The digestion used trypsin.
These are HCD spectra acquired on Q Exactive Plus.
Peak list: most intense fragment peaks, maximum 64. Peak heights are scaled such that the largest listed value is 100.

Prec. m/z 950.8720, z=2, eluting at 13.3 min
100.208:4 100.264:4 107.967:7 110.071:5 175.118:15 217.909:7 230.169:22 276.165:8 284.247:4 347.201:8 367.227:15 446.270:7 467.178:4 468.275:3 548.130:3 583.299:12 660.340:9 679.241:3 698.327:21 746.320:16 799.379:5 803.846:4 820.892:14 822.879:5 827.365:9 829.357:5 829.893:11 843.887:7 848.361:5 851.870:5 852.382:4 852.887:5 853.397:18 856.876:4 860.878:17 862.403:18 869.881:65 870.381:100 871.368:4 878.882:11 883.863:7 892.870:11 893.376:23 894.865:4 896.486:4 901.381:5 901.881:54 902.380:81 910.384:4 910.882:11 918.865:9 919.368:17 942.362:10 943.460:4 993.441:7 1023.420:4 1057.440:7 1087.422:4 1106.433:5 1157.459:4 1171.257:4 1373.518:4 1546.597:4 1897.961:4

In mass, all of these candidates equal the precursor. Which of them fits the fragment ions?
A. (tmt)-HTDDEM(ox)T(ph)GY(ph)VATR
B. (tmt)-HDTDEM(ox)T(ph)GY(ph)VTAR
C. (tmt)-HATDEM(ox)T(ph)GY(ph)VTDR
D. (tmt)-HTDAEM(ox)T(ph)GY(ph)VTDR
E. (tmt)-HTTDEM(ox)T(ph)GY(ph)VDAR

Candidate A: (tmt)-HTDDEM(ox)T(ph)GY(ph)VATR.

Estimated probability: 99%
Identified fragments: 110.071 immonium H, 175.118 y1, 230.169 tag ion, 276.165 y2, 347.201 y3, 367.227 b1, 446.270 y4, 468.275 b2, 583.299 b3, 679.241 b9-H3PO4(2+), 698.327 b4, 746.320 y6, 799.379 a5, 827.365 b5, 829.357 y7-H3PO4, 901.881 precursor-H3PO4(2+), 902.380 precursor-H3PO4(2+) M+1, 918.865 precursor-CH4SO(2+), 919.368 precursor-CH4SO(2+) M+1, 942.362 precursor-NH3(2+), 1057.440 b7-H3PO4